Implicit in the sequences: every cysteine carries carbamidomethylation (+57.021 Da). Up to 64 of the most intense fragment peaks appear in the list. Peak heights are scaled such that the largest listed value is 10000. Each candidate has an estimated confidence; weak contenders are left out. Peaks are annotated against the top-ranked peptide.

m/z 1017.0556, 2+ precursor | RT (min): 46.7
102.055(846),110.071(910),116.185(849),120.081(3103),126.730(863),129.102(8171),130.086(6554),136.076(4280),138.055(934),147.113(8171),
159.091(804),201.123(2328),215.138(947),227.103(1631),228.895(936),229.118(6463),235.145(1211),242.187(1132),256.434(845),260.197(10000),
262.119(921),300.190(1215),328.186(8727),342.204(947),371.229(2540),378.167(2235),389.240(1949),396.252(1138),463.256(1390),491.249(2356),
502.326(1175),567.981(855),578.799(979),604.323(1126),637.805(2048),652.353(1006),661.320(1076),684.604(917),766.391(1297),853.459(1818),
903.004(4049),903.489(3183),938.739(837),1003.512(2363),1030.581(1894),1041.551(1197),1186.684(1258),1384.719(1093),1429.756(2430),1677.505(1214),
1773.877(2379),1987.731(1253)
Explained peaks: 102.055 imm E | 120.081 imm F | 129.102 y1-H2O | 130.086 y1-NH3 | 136.076 imm Y | 147.113 y1 | 201.123 a2 | 229.118 b2 | 242.187 y2-H2O | 260.197 y2 | 262.119 NF internal | 300.190 a3 | 328.186 b3 | 371.229 y3-H2O | 378.167 DVY internal | 389.240 y3 | 463.256 a4 | 491.249 b4 | 502.326 y4 | 604.323 b5 | 766.391 b13++ | 853.459 y14++ | 903.004 y15++ | 1003.512 b8 | 1030.581 y9 | 1186.684 y10 | 1384.719 b12 | 1429.756 y12
Match: IDVYINERPGINFLEIK (99%)
Molecular formula: C94H149N23O27; Explained intensity: 76%; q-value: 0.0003; Species: Salmo salar; Observed mass: 2032.097 Da; Residues the ladder does not order: I1-D2, N6-E7, P9-N12

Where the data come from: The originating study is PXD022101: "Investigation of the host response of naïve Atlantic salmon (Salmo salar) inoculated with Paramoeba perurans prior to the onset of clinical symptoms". The biological material was derived from Salmo salar. The peptides result from digestion with trypsin. MS2 spectra: HCD, acquired on Q Exactive.